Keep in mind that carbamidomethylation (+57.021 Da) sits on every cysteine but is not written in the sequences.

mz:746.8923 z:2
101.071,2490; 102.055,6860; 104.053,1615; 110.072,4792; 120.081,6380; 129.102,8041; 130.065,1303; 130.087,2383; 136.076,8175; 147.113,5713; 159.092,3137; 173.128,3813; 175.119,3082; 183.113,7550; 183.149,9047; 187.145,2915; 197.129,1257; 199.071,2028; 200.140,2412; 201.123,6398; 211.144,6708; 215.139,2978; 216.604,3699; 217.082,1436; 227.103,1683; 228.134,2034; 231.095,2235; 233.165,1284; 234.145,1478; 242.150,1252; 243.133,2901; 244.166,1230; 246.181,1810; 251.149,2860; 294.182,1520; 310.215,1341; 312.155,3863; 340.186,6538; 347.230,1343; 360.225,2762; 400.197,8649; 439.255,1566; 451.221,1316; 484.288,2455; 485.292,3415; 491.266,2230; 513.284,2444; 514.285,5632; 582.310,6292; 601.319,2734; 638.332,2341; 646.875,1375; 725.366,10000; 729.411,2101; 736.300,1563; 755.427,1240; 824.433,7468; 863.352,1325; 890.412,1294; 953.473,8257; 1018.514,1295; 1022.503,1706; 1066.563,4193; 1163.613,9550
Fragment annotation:
imm. E 102.055
imm. M 104.053
imm. F 120.081
y1-H2O 129.102
y1-NH3 130.087
y1 147.113
a2 173.128
b2-H2O 183.113
PL-CO internal 183.149
SE-H2O internal 199.071
b2 201.123
PL internal 211.144
LE-CO internal 215.139
SE internal 217.082
EP internal 227.103
LE internal 243.133
y2 246.181
b3-H2O 312.155
EPL internal 340.186
y3 360.225
PLEV internal 439.255
y4 491.266
y10(2+) 582.310
y5 638.332
y6 725.366
y7 824.433
y8 953.473
y9 1066.563
y10 1163.613
Match: LSEPLEVSFMNVK (firm, 99%)
Mods: none; Formula: C67H109N15O21S; Theoretical neutral mass: 1491.7643 Da; Backbone bonds with an ion: 11 of 12; From protein: Nesprin-1 (SYNE1, Q8NF91); Location: 731-743; Protein's organism: Homo sapiens; Observed mass: 1491.770 Da

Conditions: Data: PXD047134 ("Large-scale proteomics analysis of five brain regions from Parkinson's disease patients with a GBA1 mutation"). This sample is of Homo sapiens origin. Sample details: material: brain tissue; clinical group: idiopathic Parkinson's disease. Digestion of the proteins employed trypsin. How were the spectra acquired? On Q Exactive HF, using HCD.